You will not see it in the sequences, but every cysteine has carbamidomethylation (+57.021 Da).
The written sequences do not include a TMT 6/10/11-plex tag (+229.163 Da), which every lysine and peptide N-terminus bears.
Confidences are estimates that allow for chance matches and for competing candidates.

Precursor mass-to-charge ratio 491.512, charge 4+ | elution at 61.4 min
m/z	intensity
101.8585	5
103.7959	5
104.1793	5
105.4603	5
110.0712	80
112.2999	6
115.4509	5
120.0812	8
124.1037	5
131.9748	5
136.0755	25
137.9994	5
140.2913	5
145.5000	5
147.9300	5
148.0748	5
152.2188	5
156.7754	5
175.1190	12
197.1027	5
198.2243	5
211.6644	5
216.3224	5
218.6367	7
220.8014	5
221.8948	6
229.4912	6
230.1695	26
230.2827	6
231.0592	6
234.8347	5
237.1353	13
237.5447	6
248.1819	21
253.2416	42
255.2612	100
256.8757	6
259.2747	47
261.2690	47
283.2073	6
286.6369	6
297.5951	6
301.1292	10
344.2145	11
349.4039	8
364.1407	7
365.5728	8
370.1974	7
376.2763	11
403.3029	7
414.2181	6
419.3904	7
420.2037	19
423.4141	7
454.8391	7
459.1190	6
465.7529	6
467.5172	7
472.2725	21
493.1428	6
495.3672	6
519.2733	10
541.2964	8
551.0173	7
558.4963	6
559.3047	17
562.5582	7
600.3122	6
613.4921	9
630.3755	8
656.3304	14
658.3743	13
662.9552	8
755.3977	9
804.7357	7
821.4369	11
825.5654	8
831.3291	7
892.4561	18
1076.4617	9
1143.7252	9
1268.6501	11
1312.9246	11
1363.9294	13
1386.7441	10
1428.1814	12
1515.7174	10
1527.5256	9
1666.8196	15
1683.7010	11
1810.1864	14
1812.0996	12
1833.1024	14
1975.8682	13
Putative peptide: GGQSVYHLHVHVMGGR
Chance of being right: 0.99
PTMs: only the fixed ones
Calculated mass: 1962.0209 Da
Bond coverage: 11 of 15
Source protein: Histidine triad (HIT) family protein (MGAL_10B094417, A0A8B6C7Q3)
Location: 104-119
Observed mass: 1962.019 Da
Peak annotations: y1 = 175.1190; y4 = 420.2037; y5 = 519.2733; y6 = 656.3304; y7 = 755.3977; y8 = 892.4561; b2 = 344.2145; b3 = 472.2725; b4 = 559.3047; b5 = 658.3743; b6 = 821.4369; b4-H2O = 541.2964; a5 = 630.3755; immonium H = 110.0712; immonium Y = 136.0755; tag ion = 230.1695

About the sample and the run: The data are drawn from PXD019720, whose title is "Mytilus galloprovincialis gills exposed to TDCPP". Species: Mytilus galloprovincialis. Mediterranean mussels were exposed for 7 and 28 days to seawater (control), an acetone solvent control, or 10 µg/L of the flame retardant TDCPP, and their gill proteomes were compared. Gill protein pools from the six treatments were labelled with TMT 6-plex, with one pool per treatment in each of three multiplexed experiments. Each experiment was split into eight high-pH reversed-phase fractions. The sample: run type: fraction series; material: gills; mixed conditions: control, solvent control (acetone) and TDCPP 10 µg/L at 7 and 28 days; extract: high pH reversed-phase peptide fraction; fraction: fraction 8. Proteins were cut into peptides with trypsin. Which instrument? LTQ Orbitrap Elite.